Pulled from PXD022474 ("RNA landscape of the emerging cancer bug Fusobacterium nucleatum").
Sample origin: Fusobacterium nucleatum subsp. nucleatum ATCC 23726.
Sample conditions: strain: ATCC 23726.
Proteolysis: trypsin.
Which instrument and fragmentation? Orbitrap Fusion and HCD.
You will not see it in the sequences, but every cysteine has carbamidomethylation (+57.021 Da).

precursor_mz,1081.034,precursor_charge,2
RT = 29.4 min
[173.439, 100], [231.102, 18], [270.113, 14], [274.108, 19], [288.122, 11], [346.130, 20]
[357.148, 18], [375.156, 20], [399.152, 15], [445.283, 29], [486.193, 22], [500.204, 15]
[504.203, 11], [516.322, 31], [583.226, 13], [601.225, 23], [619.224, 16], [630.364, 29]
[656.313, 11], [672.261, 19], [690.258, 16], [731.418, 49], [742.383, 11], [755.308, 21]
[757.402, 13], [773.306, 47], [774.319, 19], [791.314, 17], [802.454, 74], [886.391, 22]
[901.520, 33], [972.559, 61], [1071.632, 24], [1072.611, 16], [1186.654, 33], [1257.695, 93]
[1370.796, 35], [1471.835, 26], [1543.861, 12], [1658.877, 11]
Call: SGETEDATIADVAVATNAGQIK, 0.99
PTMs: none
Elemental formula: C89H149N25O37
Monoisotopic mass: 2160.0546 Da
Share of listed intensity explained: 76%
Species: Fusobacterium nucleatum
Neutral mass: 2160.053 Da
Order taken from the database: S1-E3, G19-K22
Peak assignments:
mz,ion
231.102,int ET
270.113,int GET-H2O
274.108,b3
288.122,int GET
346.130,int TED
357.148,b4-H2O
375.156,b4
445.283,y4
486.193,b5-H2O
504.203,b5
516.322,y5
601.225,b6-H2O
619.224,b6
630.364,y6
672.261,b7-H2O
690.258,b7
731.418,y7
773.306,b8-H2O
791.314,b8
802.454,y8
886.391,b9-H2O
901.520,y9
972.559,y10
1071.632,y11
1186.654,y12
1257.695,y13
1370.796,y14
1471.835,y15